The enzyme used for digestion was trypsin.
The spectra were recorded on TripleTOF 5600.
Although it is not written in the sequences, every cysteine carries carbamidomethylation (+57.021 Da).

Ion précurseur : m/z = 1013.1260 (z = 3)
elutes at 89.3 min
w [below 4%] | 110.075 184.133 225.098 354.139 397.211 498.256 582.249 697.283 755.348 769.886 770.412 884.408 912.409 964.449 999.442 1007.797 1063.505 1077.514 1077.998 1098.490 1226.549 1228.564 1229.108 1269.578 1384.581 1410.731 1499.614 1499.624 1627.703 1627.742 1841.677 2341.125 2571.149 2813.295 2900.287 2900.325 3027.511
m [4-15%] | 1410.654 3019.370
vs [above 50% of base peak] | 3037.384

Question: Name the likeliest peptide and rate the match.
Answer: HSEIDDSKVEEDDKPSKVDEEQTYSK
P(correct): 99%
Other candidates: none

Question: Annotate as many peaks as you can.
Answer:
  3037.384 parent
  1410.654 y12
  769.886 y13²⁺
  884.408 y7
  2813.295 y24
  999.442 y8
  2341.125 y20
  1499.614 b13
  697.283 b6
  1384.581 b12
  582.249 b5
  225.098 b2
  1627.703 b14
  1098.490 y9
  1063.505 y18²⁺
  354.139 b3
  1228.564 y21²⁺
  912.409 b8
  498.256 y4
  1269.578 b11
  2571.149 y22
  2900.325 y25
  397.211 y3
  755.348 y6
  1077.514 b19²⁺